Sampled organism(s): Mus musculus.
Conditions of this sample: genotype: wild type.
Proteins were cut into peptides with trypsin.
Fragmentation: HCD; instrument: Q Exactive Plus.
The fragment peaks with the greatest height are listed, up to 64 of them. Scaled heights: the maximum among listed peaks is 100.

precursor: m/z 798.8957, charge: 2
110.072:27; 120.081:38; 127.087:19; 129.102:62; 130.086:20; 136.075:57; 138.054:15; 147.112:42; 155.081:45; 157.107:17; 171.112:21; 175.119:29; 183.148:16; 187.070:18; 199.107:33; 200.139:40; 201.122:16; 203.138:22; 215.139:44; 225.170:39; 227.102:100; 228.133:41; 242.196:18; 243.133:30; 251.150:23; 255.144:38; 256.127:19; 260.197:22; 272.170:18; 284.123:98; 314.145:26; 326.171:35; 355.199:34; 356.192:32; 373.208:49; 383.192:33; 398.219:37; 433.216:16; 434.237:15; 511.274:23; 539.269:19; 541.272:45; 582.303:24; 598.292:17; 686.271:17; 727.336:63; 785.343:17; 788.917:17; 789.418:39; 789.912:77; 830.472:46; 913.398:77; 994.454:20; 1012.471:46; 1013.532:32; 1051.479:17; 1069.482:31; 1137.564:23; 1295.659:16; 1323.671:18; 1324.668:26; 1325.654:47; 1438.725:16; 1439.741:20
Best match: [Carbamidomethyl]-VAQGQGEGEVGPEVAL
Estimated confidence: 70%
Other candidates: none
Measured neutral mass: 1595.777 Da
Fragment annotation: 129.102 a1; 200.139 a2; 203.138 y2; 228.133 b2; 284.123 internal-GPE; 314.145 internal-QGQ; 326.171 internal-PEV; 356.192 b3; 383.192 internal-EVGP; 541.272 b5; 598.292 b6; 727.336 b7; 913.398 b9; 994.454 b10-H2O; 1012.471 b10; 1051.479 b11-H2O; 1069.482 b11